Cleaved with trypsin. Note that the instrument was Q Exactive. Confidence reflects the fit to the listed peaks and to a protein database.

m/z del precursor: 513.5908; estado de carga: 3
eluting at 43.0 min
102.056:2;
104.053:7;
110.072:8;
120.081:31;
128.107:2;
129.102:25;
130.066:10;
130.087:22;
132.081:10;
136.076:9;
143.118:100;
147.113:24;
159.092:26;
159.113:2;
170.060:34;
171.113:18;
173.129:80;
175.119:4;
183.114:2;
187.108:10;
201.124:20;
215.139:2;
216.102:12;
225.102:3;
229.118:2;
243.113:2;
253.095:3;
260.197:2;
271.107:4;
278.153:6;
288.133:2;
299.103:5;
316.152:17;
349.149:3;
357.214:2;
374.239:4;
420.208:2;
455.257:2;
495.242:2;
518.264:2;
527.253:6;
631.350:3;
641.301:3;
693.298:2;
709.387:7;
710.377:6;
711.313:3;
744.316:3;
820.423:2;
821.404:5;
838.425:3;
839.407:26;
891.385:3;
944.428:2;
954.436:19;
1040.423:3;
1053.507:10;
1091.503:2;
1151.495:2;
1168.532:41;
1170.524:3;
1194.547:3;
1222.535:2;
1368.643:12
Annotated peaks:
m/z 102.056: Imm-E
m/z 104.053: Imm-M
m/z 120.081: Imm-F
m/z 129.102: y(1)-18
m/z 130.087: y(1)-17
m/z 143.118: a(2)
m/z 147.113: y(1)
m/z 159.113: internal-VS-28
m/z 171.113: b(2)
m/z 173.129: internal-SL-28
m/z 183.114: internal-SL-18
m/z 187.108: internal-VS
m/z 201.124: internal-SL
m/z 229.118: internal-LD
m/z 278.153: y(2)
m/z 316.152: internal-SLD
m/z 420.208: y(6)^2
m/z 527.253: y(8)^2
m/z 821.404: y(6)-18
m/z 839.407: y(6)
m/z 954.436: y(7)
m/z 1053.507: y(8)
m/z 1151.495: y(9)-17
m/z 1168.532: y(9)
m/z 1368.643: y(11)
Potential peptides:
1. AVSLDVDEREFMK (confidence 99%)
Mass error: +3.8 ppm | Cleavages seen: 7 of 12 | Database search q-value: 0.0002 | Residues whose order the peaks leave open: A1-V2, S3-L4, E8-F11